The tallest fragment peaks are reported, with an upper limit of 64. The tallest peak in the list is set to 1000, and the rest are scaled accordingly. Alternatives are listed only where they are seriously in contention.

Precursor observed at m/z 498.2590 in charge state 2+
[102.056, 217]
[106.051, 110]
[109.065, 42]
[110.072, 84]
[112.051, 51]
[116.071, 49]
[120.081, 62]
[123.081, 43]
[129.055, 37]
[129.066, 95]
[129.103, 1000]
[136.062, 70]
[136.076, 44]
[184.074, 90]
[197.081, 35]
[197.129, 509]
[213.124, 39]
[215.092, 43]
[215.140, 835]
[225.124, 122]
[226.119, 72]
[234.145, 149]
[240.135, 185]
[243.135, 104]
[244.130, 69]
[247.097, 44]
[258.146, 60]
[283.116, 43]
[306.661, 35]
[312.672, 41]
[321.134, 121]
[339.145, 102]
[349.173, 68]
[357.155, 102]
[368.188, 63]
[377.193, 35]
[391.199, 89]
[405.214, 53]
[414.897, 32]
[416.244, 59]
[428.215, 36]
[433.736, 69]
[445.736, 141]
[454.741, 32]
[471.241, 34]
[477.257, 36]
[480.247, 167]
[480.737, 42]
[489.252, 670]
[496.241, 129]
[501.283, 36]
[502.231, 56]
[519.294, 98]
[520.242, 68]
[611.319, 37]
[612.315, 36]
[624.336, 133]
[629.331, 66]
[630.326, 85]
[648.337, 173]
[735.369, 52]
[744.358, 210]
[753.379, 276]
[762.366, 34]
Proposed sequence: EIEKFDKS
Probability: 99%
Other candidates: none
Explained intensity: 54%
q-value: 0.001
Protein: Thymosin beta-4 (Tmsb4x, P20065)
Residues: 15-22
Measured neutral mass: 994.503 Da
Order not fixed by the main ion series: none
Identified fragments:
102.056  a_1+
106.051  y_1+
120.081  imm F
215.140  a_2+
225.124  b_2-H2O+
234.145  y_2+
240.135  int(EK-H2O)
243.135  b_2+
244.130  int(DK)
258.146  int(EK)
312.672  y_5++
349.173  y_3+
368.188  y_6-H2O++
377.193  y_6++
391.199  int(KFD)
405.214  int(EKF)
433.736  y_7++
445.736  b_7++
489.252  precursor-H2O++
496.241  y_4+
519.294  int(KFDK)
520.242  int(EKFD)
624.336  y_5+
629.331  b_5-H2O+
735.369  y_6-H2O+
744.358  b_6-H2O+
753.379  y_6+
762.366  b_6+

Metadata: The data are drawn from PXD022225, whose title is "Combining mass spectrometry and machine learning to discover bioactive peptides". The sample was taken from Mus musculus. Heat-stabilized tissue extracted with 0.5% acetic acid or 6 M urea, 10 kDa MWCO filtration, C8 StageTips, no reduction/alkylation; nano-LC C18 160 min gradient on Q Exactive/QE HF, top6 HCD DDA. Experimental condition: material: brain; strain: C57BL/KS; genotype: Lepr db/+; health: lean control; time: age 15 weeks. Note that the peptides were measured with no protease digestion. Fragmentation technique: HCD.